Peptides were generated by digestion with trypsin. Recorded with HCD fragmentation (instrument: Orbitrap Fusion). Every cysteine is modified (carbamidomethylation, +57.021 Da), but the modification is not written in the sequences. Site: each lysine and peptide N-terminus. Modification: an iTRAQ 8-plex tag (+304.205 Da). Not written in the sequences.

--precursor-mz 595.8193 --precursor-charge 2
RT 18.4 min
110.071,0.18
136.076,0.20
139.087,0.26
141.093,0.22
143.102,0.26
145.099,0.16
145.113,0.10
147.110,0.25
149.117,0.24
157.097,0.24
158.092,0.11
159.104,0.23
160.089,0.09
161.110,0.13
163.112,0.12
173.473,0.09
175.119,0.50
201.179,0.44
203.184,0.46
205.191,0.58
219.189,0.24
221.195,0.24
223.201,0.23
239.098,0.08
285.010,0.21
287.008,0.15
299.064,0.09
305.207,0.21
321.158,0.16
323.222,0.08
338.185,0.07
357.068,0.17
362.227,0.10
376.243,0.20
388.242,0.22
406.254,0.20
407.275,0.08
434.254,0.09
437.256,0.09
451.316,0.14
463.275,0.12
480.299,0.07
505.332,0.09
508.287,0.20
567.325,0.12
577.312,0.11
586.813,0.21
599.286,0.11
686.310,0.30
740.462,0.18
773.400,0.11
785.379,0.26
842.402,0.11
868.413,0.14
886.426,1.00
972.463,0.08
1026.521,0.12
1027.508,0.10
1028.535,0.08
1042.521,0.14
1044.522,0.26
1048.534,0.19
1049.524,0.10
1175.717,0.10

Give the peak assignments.
imm. Y 136.076, y1-NH3 158.092, y1 175.119, y2-NH3 321.158, y2 338.185, b1 406.254, b2 505.332, parent-H2O(2+) 586.813, y5 599.286, y6 686.310, y7 785.379

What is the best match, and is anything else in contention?
TVSSSSYR (99%)